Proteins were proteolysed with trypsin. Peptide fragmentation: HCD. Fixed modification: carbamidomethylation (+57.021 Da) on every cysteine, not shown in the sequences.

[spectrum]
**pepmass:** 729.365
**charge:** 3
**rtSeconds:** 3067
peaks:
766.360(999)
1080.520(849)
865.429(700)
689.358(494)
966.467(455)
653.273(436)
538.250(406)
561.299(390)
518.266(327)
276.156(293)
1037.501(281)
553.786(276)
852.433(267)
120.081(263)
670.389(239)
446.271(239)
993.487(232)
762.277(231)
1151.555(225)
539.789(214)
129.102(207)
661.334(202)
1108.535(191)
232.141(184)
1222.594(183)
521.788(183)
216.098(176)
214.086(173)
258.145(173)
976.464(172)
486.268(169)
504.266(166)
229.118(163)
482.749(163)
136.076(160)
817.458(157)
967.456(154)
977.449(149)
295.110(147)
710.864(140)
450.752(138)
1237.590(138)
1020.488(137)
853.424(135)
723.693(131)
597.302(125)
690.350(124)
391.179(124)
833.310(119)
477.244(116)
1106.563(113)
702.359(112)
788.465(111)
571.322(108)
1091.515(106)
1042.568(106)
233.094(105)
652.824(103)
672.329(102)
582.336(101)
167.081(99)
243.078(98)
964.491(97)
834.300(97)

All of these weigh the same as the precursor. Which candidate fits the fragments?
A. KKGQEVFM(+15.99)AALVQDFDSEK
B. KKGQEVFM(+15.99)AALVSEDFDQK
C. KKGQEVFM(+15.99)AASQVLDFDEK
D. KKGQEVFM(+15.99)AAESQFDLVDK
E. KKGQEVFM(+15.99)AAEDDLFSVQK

Answer: C
Compare the matched b and y ions: 14 for A, 14 for B, 23 for C, 13 for D and 13 for E.

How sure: 99%
Ion assignments:
766.360,y6
1080.520,y9
865.429,y7
653.273,y5
538.250,y4
518.266,b9 2+
276.156,y2
553.786,b10 2+
120.081,imm(F)
670.389,b6
993.487,y8
1151.555,y10
129.102,b2 2+
661.334,b12 2+
1222.594,y11
216.098,internal SQ
258.145,y2-H2O
976.464,y8-NH3
229.118,internal EV
482.749,b8 2+
817.458,b7
295.110,internal FM(+15.99)
710.864,b13 2+
1020.488,b18 2+
723.693,precursor-NH3 3+
597.302,b11 2+
391.179,y3
1106.563,b10
702.359,b13-NH3 2+
571.322,b5
1042.568,b10-CH4SO
652.824,b12-NH3 2+
964.491,b8